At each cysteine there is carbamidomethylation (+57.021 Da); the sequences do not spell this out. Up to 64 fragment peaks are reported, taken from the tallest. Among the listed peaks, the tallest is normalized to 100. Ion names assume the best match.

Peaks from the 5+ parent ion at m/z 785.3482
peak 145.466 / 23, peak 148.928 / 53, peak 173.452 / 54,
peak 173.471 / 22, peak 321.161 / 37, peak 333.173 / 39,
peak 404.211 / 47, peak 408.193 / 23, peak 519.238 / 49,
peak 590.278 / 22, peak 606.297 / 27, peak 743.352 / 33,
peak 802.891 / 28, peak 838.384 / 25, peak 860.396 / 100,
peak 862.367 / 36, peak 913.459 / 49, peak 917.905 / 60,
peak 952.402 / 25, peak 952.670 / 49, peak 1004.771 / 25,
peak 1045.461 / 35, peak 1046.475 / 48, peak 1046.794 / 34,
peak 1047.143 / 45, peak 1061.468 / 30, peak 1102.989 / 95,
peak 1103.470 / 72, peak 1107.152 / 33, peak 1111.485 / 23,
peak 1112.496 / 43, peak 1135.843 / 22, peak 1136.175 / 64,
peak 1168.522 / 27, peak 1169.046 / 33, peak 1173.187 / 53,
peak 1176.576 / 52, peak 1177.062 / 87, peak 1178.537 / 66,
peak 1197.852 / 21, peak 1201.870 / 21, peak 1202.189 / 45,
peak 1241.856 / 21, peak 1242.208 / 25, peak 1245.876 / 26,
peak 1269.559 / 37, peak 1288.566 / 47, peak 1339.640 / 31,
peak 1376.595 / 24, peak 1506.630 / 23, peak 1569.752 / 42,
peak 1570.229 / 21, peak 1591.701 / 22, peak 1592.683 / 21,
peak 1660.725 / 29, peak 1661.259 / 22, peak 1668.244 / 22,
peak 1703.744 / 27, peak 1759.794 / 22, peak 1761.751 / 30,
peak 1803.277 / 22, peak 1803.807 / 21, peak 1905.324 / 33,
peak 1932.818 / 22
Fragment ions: 860.396 -> c16^2; 1102.989 -> z21^2; 1136.175 -> c32^3 13C; 917.905 -> c17^2; 519.238 -> z5; 913.459 -> c9; 1046.475 -> c19^2; 404.211 -> z4; 333.173 -> z3; 321.161 -> c3; 862.367 -> z24^3; 1045.461 -> z20^2; 743.352 -> c7; 1339.640 -> c13; 606.297 -> c6; 408.193 -> c4; 1135.843 -> c32^3; 590.278 -> z6; 1197.852 -> c34^3; 1201.870 -> z34^3
Plausible peptides:
#1 TAMSTPHVAEPAENEHDEQDENGAEASAELRADAMAK (90%)
Monoisotopic mass: 3921.7018 Da
Matched intensity: 36%
Cleavages seen: 13 of 36
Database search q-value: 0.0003
Protein: Moesin (Msn, P26041)
Residues: 465-501
Protein's organism: Mus musculus
Order taken from the database: T1-M3, T5-P6, V8-A9, E10-E13, N14-H16, E18-Q19, D20-R31, M35-K37

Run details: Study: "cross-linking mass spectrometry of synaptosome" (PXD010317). Sample: Mus musculus. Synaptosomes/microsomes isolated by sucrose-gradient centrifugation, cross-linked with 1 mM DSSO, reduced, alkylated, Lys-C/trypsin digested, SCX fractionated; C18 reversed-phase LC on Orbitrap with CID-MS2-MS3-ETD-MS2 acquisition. Experimental condition: run type: fraction series; strain: C57BL/6; material: cerebellum; extract: synaptosome fraction; treatment: DSSO cross-linking; fraction: SCX fraction 19. Digestion was done with trypsin. Acquisition details: instrument LTQ Orbitrap Elite, fragmentation ETD.